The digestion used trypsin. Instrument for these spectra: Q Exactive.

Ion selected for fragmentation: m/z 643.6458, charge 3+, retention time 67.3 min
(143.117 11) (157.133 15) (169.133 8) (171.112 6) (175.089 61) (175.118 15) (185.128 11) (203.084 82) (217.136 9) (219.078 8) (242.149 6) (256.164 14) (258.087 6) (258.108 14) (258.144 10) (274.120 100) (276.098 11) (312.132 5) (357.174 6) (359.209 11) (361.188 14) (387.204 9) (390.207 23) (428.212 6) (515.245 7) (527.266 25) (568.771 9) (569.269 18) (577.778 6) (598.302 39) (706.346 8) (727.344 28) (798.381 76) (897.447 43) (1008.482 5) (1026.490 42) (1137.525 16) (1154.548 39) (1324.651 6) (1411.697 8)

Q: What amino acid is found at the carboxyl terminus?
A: It is arginine (R).

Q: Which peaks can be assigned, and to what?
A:
274.120  b_3
203.084  b_2
798.381  y_7
175.089  a_2
897.447  y_8
1026.490  y_9
1154.548  y_10
598.302  y_5
727.344  y_6
527.266  y_4
390.207  y_3
569.269  y_10-NH3++
1137.525  y_10-NH3
157.133  int AL-CO
175.118  y_1
256.164  int AAL
258.108  int QE
359.209  a_4
276.098  int MSG
143.117  int GI-CO
185.128  int AL
258.144  int SGI
387.204  b_4
568.771  y_10-H2O++
706.346  y_13++
219.078  int MS
577.778  y_10++
171.112  int GI
242.149  int IQ
1324.651  y_12
428.212  int GIQE
258.087  int MSG-H2O
357.174  int QEV
1008.482  y_9-H2O

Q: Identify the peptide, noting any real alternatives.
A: MAALMSGIQEVAEAHSQR
How sure: confident, 99%